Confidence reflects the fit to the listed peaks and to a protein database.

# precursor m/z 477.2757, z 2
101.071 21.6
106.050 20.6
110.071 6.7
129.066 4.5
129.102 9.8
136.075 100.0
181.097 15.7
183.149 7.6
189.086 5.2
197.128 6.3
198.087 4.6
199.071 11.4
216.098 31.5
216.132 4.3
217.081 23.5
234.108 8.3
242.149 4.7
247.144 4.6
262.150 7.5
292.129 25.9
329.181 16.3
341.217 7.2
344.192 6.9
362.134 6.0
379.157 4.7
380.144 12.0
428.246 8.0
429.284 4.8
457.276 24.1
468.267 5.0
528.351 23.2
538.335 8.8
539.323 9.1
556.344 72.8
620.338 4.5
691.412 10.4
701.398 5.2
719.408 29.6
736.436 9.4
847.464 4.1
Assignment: QLESVHLK
ID confidence: 40%
Runners-up: something else - 60%
Measured neutral mass: 952.537 Da
Labelled peaks: b2 242.149, y1-H2O 129.102, a1 101.071, precursor-H2O++ 468.267, H immonium 110.071

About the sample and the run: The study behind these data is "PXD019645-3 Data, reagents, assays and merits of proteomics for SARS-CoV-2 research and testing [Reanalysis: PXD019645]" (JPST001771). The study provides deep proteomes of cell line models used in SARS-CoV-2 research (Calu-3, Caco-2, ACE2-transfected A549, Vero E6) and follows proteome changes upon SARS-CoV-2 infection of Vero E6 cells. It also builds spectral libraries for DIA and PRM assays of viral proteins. Recorded for this sample: material: cells. Digestion of the proteins employed trypsin. The spectra were recorded on Orbitrap Fusion Lumos.